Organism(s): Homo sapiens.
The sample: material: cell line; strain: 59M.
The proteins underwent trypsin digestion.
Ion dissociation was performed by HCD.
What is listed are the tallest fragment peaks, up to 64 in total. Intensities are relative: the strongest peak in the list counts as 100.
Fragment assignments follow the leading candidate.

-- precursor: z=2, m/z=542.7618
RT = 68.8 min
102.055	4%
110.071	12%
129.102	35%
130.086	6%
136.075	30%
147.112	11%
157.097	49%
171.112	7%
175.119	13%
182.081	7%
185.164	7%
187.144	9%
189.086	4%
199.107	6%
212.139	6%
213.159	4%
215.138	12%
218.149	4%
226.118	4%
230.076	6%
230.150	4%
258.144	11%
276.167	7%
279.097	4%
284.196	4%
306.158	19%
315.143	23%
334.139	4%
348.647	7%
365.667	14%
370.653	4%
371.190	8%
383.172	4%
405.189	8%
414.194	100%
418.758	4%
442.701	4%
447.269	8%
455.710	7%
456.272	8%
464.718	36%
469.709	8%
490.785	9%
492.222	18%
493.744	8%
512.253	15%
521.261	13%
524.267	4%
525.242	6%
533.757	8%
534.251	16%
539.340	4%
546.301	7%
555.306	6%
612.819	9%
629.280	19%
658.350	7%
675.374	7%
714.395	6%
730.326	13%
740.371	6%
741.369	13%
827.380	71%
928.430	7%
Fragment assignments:
m/z 102.06: immonium E
m/z 110.07: immonium H
m/z 129.10: a1
m/z 157.10: b1
m/z 171.11: int TP-CO
m/z 175.12: y1
m/z 199.11: int TP
m/z 230.15: a2
m/z 258.14: b2
m/z 306.16: y2
m/z 315.14: y5++
m/z 365.67: y6++
m/z 405.19: y7-H2O++
m/z 414.19: y7++
m/z 455.71: b8++
m/z 464.72: y8++
m/z 492.22: y4
m/z 533.76: parent-H2O++
m/z 534.25: parent-NH3++
m/z 629.28: y5
m/z 730.33: y6
m/z 827.38: y7
m/z 928.43: y8
Candidate: [Carbamyl]-LTPTHGEMR
Match confidence: high, 99%
Precursor mass error: -3.8 ppm; Protein: ATP-binding cassette sub-family F member 1 (ABCF1, Q8NE71); Protein positions: 675-683; Observed mass: 1083.509 Da; Residues whose order the peaks leave open: G6-E7